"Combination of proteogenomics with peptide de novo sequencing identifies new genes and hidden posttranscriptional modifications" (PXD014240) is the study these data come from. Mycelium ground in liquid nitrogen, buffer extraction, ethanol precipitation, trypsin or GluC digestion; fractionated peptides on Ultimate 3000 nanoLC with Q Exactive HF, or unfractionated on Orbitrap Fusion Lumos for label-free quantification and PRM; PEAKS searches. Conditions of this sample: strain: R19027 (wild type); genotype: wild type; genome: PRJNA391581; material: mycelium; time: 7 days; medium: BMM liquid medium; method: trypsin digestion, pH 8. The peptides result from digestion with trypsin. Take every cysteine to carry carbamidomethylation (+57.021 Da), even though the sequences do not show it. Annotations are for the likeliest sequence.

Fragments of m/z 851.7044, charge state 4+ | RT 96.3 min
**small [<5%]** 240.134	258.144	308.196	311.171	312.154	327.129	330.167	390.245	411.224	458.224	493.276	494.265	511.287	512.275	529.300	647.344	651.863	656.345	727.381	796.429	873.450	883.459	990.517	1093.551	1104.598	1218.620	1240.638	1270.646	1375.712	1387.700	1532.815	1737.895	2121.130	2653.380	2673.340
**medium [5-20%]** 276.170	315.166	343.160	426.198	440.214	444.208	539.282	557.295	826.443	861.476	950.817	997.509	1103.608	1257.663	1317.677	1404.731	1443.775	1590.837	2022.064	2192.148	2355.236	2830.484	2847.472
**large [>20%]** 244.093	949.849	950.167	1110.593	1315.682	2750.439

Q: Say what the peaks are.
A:
390.245: y3 +SKR
647.344: y5 +QE
861.476: y7 +TL
990.517: y8 +E
1103.608: y9 +L
1218.620: y10 +D
1315.682: y11 +P
1443.775: y12 +K
1590.837: y13 +F
1737.895: y14 +F
2022.064: y17 +GNL
2121.130: y18 +V
2192.148: y19 +A
2355.236: y20 +Y
1270.646: y22++ +GQ
2653.380: y23 +L
2750.439: y24 +P
1375.712: y24++
2847.472: y25 +P
949.849: y25+++
244.093: b3 +DAG
343.160: b4 +V
444.208: b5 +T
557.295: b6 +L
315.166: y5-H2O++
2830.484: y25-NH3
426.198: b5-H2O
539.282: b6-H2O
529.300: a6
240.134: GVT-H2O internal
258.144: GVT internal
276.170: FK internal
308.196: LPP internal
458.224: LQES internal
493.276: PPLGQ internal

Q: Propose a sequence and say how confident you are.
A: DAGVTLPPLGQYAVGNLFFKPDLETLQESKR
Match probability: 99%
Runners-up: nothing close